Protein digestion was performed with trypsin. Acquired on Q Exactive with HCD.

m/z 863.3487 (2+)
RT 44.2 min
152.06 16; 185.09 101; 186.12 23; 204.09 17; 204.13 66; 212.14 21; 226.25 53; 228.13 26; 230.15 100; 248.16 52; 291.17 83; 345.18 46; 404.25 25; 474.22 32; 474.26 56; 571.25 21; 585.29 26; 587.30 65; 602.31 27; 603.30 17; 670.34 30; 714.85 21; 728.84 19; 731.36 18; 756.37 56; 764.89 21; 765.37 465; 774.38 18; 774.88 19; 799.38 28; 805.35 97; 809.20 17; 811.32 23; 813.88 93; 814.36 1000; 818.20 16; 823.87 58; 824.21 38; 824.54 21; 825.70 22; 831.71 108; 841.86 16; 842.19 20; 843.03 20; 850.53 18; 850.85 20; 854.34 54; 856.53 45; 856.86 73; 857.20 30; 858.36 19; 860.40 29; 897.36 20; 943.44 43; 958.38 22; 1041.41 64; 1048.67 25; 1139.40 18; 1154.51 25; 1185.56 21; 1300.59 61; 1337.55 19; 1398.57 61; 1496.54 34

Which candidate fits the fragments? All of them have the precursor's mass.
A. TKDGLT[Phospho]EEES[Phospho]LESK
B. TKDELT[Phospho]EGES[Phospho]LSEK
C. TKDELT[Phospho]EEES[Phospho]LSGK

Chosen: C (TKDELT[Phospho]EEES[Phospho]LSGK).

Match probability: 99%
Peak annotations:
ion	m/z
y(2)-18	186.12
y(2)	204.13
b(2)-18	212.14
b(2)	230.15
y(3)	291.17
b(3)	345.18
y(4)	404.25
b(4)	474.22
y(5)	571.25
b(5)	587.30
y(6)-98	602.31
b(6)-98	670.34
y(7)-98	731.36
b(7)-98	799.38
y(7)-18	811.32
precursor-98^2	814.36
precursor-18^2	854.34
y(8)-98	860.40
b(7)	897.36
y(8)	958.38
y(9)-98	1041.41
y(9)	1139.40
y(10)-98	1154.51
b(11)-98	1337.55
y(12)-98	1398.57
y(12)	1496.54